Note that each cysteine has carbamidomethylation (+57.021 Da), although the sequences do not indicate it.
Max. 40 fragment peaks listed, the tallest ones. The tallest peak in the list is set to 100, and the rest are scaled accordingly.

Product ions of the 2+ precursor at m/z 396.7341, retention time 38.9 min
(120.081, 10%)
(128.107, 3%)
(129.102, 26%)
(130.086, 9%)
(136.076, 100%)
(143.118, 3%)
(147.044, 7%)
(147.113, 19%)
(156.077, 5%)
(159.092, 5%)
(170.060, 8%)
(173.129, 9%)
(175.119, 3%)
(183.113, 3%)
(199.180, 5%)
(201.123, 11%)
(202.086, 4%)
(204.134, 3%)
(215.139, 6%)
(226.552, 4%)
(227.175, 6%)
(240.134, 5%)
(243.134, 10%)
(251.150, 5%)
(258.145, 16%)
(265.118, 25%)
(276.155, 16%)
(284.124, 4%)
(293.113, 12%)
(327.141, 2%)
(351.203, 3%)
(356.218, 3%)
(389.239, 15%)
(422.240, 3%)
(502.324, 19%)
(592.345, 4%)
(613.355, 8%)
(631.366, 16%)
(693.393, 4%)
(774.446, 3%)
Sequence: VTGIAFGK, probability 0.99
Chemical formula: C37H61N9O10
Monoisotopic mass: 791.4541 Da
Mass error: -0.6 ppm
Organism: Fervidobacterium pennivorans
Peak identities:
129.102 → y1-H2O
147.113 → y1
258.145 → b3
201.123 → b2
120.081 → imm. F
130.086 → y1-NH3
173.129 → a2
240.134 → b3-H2O
693.393 → y7
592.345 → y6
183.113 → b2-H2O
204.134 → y2
351.203 → y3
422.240 → y4

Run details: Source species: Fervidobacterium pennivorans DSM 9078. Experimental condition: strain: DSM 9078; genome: CP003260. The digestion used trypsin. These spectra were measured on Orbitrap Exploris 480.